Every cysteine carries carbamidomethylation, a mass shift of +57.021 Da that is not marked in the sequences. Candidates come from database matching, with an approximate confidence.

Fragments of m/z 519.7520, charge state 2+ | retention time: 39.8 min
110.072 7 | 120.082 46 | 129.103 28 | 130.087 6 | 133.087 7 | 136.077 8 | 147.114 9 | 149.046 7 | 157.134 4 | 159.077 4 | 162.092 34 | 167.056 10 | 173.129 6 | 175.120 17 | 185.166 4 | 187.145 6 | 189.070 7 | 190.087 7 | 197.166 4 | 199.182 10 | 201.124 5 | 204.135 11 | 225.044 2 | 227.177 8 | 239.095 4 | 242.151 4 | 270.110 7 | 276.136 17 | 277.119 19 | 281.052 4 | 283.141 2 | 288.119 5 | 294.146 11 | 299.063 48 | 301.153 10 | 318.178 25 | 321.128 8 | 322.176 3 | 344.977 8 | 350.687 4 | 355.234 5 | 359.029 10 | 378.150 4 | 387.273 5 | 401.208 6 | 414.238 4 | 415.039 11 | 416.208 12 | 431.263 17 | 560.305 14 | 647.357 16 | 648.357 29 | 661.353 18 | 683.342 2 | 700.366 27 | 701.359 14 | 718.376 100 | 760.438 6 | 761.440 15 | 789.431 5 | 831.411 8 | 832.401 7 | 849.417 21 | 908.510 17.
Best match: [Acetyl]-FMGTELNGK
Confidence: 0.99
Chemical formula: C45H71N11O15S; Explained intensity: 55%; Bonds covered: 8 of 8; Protein: D-3-phosphoglycerate dehydrogenase (PHGDH, O43175); Position in protein: 138-146; Taxon: Homo sapiens; Observed mass: 1037.489 Da; Order taken from the database: none
Fragment annotation:
110.072 7 (none) | 120.082 46 (immonium F) | 129.103 28 (y1-H2O) | 130.087 6 (y1-NH3) | 133.087 7 (none) | 136.077 8 (none) | 147.114 9 (y1) | 149.046 7 (none) | 157.134 4 (none) | 159.077 4 (int GT) | 162.092 34 (a1) | 167.056 10 (none) | 173.129 6 (none) | 175.120 17 (none) | 185.166 4 (none) | 187.145 6 (none) | 189.070 7 (int MG) | 190.087 7 (b1) | 197.166 4 (none) | 199.182 10 (none) | 201.124 5 (none) | 204.135 11 (y2) | 225.044 2 (none) | 227.177 8 (none) | 239.095 4 (none) | 242.151 4 (none) | 270.110 7 (int GTE-H2O) | 276.136 17 (none) | 277.119 19 (none) | 281.052 4 (none) | 283.141 2 (none) | 288.119 5 (int GTE) | 294.146 11 (none) | 299.063 48 (none) | 301.153 10 (y3-NH3) | 318.178 25 (y3) | 321.128 8 (b2) | 322.176 3 (y6-H2O++) | 344.977 8 (none) | 350.687 4 (y7-H2O++) | 355.234 5 (none) | 359.029 10 (none) | 378.150 4 (b3) | 387.273 5 (none) | 401.208 6 (int GTEL) | 414.238 4 (y4-NH3) | 415.039 11 (none) | 416.208 12 (y8-H2O++) | 431.263 17 (y4) | 560.305 14 (y5) | 647.357 16 (none) | 648.357 29 (none) | 661.353 18 (y6) | 683.342 2 (none) | 700.366 27 (y7-H2O) | 701.359 14 (none) | 718.376 100 (y7) | 760.438 6 (none) | 761.440 15 (none) | 789.431 5 (none) | 831.411 8 (y8-H2O) | 832.401 7 (none) | 849.417 21 (y8) | 908.510 17 (none).

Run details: Taxon: Homo sapiens. Proteins were subjected to digestion with trypsin. MS/MS fragmentation: HCD.